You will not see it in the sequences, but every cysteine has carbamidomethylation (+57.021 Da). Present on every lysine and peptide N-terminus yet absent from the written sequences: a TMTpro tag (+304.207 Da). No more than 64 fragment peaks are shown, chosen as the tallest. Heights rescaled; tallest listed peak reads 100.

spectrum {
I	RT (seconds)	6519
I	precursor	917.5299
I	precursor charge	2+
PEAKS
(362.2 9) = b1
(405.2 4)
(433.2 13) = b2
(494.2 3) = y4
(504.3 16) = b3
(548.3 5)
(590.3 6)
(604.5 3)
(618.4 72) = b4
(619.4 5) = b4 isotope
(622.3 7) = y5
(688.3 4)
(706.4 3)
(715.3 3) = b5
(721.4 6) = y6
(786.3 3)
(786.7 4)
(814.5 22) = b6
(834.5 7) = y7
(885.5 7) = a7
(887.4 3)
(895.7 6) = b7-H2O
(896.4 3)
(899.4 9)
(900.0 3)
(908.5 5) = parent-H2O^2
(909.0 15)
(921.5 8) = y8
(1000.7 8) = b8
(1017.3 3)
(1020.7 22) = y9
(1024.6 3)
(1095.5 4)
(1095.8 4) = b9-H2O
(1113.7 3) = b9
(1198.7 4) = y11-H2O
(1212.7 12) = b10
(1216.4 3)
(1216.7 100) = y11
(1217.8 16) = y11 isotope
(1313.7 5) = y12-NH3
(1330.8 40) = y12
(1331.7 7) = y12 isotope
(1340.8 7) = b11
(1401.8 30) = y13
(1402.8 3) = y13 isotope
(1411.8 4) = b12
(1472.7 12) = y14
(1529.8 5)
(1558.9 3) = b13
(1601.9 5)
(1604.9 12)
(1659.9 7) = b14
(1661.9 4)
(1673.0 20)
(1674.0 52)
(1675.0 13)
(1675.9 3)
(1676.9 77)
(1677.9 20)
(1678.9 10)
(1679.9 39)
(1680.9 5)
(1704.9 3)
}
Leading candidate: GAANPVVSLVQAFTR
Confidence in the match: 0.99
Modified residues: only the fixed ones
Calculated monoisotopic mass: 1833.0433 Da
Error: +1.0 ppm
Organism: Streptomyces formicae
Stretches of unproven order: none

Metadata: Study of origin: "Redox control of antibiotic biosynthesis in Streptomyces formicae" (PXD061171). The sample was obtained from Streptomyces formicae. Sample conditions: material: whole-cell biomass; medium: SFM agar; time: 5 days growth. Protease for the digest: trypsin. Instrument = Orbitrap Eclipse; fragmentation = CID. Fragment tolerance: 0.5 m/z.